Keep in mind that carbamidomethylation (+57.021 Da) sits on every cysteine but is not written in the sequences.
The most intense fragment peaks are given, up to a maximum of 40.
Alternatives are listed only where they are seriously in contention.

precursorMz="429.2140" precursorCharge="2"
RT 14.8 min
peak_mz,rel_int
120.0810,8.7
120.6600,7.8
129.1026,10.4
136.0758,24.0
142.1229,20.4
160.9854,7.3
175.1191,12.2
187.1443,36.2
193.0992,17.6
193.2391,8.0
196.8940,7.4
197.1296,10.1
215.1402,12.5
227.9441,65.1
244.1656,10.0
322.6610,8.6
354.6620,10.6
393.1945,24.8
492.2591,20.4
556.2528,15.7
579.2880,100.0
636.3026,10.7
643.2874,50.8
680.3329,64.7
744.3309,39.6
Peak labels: y1 at 175.1191 | y3 at 393.1945 | y4 at 556.2528 | y5 at 643.2874 | y6 at 744.3309 | b2 at 215.1402 | y4-CH4SO at 492.2591 | y5-CH4SO at 579.2880 | y6-CH4SO at 680.3329 | b2-H2O at 197.1296 | a2 at 187.1443 | imm Y at 136.0758
Sequences that fit:
  LTSYAM(ox)R - confident, 99%
PTMs: oxidation on M6; Calculated monoisotopic mass: 856.4113 Da; Error: +2.5 ppm; Share of listed intensity explained: 68%; Bonds covered: 5 of 6; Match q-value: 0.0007; Protein match: Trifunctional enzyme subunit alpha, mitochondrial (HADHA, G5CBK7); Protein positions: 268-274; Taxon: Heterocephalus glaber; Residues whose order the peaks leave open: A5-M6

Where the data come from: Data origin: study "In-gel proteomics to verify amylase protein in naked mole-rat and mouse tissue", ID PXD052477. Organisms in this study: Mus musculus and Heterocephalus glaber. Recorded for this sample: extract: in-gel tryptic digest. Digestion protease: trypsin. Instrument: Orbitrap Exploris 480, HCD.